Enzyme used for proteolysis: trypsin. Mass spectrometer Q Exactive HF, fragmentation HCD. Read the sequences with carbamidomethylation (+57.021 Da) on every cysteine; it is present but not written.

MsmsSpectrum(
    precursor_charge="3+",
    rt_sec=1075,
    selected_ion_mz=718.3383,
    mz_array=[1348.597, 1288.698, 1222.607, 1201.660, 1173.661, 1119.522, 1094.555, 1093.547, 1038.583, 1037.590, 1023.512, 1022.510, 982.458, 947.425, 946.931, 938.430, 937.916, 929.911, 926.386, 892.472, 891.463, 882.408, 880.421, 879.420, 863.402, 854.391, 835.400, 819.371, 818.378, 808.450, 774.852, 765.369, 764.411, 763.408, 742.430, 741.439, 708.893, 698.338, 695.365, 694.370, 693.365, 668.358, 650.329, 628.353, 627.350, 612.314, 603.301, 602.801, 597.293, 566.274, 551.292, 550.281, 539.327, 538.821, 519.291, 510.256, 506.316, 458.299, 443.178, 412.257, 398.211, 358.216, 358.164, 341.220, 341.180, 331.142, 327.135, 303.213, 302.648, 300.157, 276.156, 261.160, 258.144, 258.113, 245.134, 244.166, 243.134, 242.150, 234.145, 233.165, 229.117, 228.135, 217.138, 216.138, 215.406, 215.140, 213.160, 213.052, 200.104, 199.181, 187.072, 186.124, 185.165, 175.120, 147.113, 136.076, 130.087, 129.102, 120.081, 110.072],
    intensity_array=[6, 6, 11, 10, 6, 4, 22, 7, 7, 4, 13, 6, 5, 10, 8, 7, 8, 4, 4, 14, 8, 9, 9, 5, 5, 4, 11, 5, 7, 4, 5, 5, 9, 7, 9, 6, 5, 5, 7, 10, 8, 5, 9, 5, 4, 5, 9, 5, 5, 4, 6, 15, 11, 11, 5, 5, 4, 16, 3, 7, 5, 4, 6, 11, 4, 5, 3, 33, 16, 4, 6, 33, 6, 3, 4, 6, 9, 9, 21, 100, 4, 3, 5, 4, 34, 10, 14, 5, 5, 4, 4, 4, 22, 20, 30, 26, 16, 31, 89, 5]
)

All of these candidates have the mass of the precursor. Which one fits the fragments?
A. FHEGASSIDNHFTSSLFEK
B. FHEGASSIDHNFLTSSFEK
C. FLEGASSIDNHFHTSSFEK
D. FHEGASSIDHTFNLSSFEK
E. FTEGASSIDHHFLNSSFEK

C, which is FLEGASSIDNHFHTSSFEK.

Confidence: very strong, 99%
Assigned peaks: y1 at 147.113 | y2 at 276.156 | y4 at 510.256 | y5 at 597.293 | y6 at 698.338 | y7 at 835.400 | y8 at 982.458 | y9 at 1119.522 | y11 at 1348.597 | y13^2 at 774.852 | y14^2 at 818.378 | y16^2 at 882.408 | y17^2 at 946.931 | b2 at 261.160 | y1-H2O at 129.102 | y1-NH3 at 130.087 | y2-H2O at 258.144 | y17-H2O^2 at 937.916 | y17-NH3^2 at 938.430 | a2 at 233.165 | internal LEG at 300.157 | imm H at 110.072 | imm F at 120.081 | y17^2 13C at 947.425